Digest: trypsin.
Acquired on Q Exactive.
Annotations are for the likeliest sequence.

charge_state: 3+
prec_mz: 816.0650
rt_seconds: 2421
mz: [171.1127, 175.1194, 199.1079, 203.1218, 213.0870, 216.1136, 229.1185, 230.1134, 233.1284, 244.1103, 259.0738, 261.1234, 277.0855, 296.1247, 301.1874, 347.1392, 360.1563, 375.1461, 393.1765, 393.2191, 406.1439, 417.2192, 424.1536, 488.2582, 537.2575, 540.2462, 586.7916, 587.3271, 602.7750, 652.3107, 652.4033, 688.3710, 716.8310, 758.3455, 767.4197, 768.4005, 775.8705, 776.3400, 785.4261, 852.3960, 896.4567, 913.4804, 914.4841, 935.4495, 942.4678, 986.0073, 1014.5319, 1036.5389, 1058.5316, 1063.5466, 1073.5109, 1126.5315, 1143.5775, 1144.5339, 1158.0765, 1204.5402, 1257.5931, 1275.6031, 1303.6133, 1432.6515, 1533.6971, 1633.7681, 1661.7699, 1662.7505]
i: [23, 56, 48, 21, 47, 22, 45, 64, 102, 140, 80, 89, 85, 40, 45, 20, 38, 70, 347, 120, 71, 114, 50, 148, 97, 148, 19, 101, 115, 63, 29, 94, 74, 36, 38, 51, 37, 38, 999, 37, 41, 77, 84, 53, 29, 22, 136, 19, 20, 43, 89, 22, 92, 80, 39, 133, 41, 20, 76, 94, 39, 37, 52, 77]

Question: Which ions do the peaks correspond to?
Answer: y1 +R 175.1194, y4 +GQG 417.2192, y5 +A 488.2582, y6 +V 587.3271, y7 +T 688.3710, y8 +P 785.4261, y8^2 393.2191, y9 +Q 913.4804, y10 +T 1014.5319, y11 +E 1143.5775, y19^2 986.0073, y20^2 +T 1036.5389, y23^2 +N[Deamidated]GA 1158.0765, b8 776.3400, b11 +PTV 1073.5109, b11^2 537.2575, b12 +M 1204.5402, b12^2 602.7750, b13 +V 1303.6133, b13^2 652.3107, b14 +E 1432.6515, b14^2 716.8310, b15 +T 1533.6971, b16 +Q 1661.7699, y8-H2O 767.4197, y8-NH3 768.4005, y9-NH3 896.4567, y11-NH3 1126.5315, y21-NH3^2 1063.5466, b15-H2O^2 758.3455, a16 1633.7681, int. VA 171.1127, int. PT 199.1079, int. VE 229.1185, int. TQ 230.1134, int. MVE 360.1563, y9 isotope 914.4841

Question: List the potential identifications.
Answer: MN[Deamidated]GATSGRPTVMVETQPTVAGQGR (95%)

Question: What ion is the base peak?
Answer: The ion at m/z 785.4261 is y8, corresponding to the last 8 residues (PTVAGQGR), charge 1+.